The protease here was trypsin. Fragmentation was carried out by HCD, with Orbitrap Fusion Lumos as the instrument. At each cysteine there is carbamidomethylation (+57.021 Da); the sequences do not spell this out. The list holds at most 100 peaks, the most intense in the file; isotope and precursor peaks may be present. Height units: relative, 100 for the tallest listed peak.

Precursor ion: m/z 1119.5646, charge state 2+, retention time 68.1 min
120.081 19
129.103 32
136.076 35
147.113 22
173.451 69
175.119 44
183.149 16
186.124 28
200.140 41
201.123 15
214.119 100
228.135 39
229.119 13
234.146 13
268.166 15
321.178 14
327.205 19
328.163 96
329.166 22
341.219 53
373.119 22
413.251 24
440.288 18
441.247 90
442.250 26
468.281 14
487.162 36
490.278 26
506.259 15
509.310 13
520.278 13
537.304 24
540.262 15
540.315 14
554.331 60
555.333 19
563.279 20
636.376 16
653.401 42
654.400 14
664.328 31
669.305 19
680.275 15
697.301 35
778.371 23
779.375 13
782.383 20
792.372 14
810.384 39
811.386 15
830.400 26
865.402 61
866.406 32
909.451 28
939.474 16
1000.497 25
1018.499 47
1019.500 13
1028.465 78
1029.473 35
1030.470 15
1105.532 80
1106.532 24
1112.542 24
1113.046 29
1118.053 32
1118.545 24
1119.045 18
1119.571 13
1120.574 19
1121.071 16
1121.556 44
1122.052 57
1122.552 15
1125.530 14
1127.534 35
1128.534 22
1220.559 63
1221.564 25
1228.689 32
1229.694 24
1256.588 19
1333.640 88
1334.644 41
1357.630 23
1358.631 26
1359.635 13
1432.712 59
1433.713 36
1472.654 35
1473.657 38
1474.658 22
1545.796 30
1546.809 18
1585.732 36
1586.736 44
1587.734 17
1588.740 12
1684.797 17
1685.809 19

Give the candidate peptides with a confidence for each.
* NVNILVLDTEVYSNTGGQSSK 99%

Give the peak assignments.
214.119: b2; 328.163: b3; 441.247: b4; 1028.465: y10; 865.402: y9; 554.331: b5; 341.219: int. NIL; 1586.736: y15 M+1; 653.401: b6; 1473.657: y14 M+1; 1585.732: y15; 1472.654: y14; 136.076: imm Y; 1127.534: y11; 1029.473: y10 M+1; 866.406: y9 M+1; 129.103: y1-H2O; 664.328: y7; 186.124: a2; 442.250: b4 M+1; 1358.631: y13 M+1; 413.251: a4; 537.304: b5-NH3; 778.371: y8; 1357.630: y13; 1474.658: y14 M+2; 1128.534: y11 M+1; 329.166: b3 M+1; 147.113: y1; 563.279: y6; 1256.588: y12; 327.205: int. VNI; 1685.809: y16 M+1; 555.333: b5 M+1; 440.288: int. VNIL; 1684.797: y16; 1587.734: y15 M+2; 636.376: b6-NH3; 1030.470: y10 M+2; 506.259: y5; 654.400: b6 M+1; 321.178: y3; 1359.635: y13 M+2; 779.375: y8 M+1; 234.146: y2; 1119.571: prec²⁺; 1588.740: y15 M+3

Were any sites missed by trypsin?
Missed cleavages: none.

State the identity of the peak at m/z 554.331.
It is b5 at m/z 554.331: the first 5 residues (NVNIL), charge 1+.